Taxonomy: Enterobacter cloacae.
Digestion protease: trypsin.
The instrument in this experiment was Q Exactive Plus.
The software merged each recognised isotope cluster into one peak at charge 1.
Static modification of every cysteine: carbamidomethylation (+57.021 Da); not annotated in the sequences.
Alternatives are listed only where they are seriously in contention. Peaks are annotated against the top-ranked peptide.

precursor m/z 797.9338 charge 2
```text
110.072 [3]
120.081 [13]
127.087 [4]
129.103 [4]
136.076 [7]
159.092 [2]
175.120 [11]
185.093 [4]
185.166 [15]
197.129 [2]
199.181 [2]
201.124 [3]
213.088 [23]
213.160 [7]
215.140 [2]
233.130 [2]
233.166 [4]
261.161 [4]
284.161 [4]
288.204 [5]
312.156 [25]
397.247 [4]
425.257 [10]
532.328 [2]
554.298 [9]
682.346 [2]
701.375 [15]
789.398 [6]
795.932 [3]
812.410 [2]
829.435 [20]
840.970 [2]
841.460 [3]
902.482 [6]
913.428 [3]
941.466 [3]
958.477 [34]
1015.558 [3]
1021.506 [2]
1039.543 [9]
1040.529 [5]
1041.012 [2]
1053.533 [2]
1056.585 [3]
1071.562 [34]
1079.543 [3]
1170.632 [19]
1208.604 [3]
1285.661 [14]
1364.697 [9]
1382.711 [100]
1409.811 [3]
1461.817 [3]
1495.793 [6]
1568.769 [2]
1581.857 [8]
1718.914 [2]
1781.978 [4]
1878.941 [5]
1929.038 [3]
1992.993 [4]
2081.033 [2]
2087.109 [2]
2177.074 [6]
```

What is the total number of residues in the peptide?
It contains 13 residues.

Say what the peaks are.
y1+ +R at 175.12; y2+ +L at 288.20; y5+ +FEH at 701.38; y6+ +Q at 829.44; y7+ +E at 958.48; y8+ +L at 1071.56; y9+ +V at 1170.63; y10+ +D at 1285.66; y11+ +P at 1382.71; y12+ +L at 1495.79; b2+ +VL at 213.16; y6-NH3+ at 812.41; y11-H2O+ at 1364.70; a2+ at 185.17; int PD-CO at 185.09; int PD at 213.09; int PDV at 312.16; int PDVLEQ at 682.35; imm. H at 110.07; imm. F at 120.08

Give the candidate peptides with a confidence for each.
1) VLPDVLEQFEHLR (firm, 99%)